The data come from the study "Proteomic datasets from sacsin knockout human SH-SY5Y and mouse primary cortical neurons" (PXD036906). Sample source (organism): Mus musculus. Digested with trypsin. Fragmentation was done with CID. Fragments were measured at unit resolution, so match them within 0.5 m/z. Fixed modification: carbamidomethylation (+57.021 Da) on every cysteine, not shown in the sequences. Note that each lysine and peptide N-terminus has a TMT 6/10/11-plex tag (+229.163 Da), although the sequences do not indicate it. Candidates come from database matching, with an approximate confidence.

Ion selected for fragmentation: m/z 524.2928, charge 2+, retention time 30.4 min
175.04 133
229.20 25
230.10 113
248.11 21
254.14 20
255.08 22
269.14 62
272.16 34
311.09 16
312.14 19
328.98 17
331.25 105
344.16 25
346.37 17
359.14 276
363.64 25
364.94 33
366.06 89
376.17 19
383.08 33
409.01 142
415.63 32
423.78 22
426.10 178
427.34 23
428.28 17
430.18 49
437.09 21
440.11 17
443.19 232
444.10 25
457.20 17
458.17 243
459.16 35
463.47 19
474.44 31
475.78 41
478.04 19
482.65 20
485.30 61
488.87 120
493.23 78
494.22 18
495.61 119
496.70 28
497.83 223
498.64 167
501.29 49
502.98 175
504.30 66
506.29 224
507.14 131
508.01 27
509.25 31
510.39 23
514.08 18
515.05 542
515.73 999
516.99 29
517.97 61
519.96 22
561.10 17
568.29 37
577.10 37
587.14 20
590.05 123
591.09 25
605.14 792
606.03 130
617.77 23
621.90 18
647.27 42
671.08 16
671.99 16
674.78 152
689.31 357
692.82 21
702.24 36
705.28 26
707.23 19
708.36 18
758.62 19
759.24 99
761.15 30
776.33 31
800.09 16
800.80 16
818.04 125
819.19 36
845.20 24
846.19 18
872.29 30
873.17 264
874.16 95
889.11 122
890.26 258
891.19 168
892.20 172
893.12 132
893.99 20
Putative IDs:
#1 EVFPGNR	0.95
Modifications: only the fixed ones | Matched intensity: 36% | Bond coverage: 6 of 6 | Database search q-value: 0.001 | From protein: Spermatogenesis-associated serine-rich protein 2 (Spats2, Q8K1N4) | Residues: 442-448 | Taxon: Mus musculus | Order not fixed by the main ion series: none
Annotated peaks:
175.04  y1
331.25  a1
359.14  b1
426.10  y4-NH3
430.18  a2
443.19  y4
444.10  y4 isotope
458.17  b2
459.16  b2 isotope
515.05  parent-H2O++
605.14  b3
606.03  b3 isotope
689.31  y6
702.24  b4
759.24  b5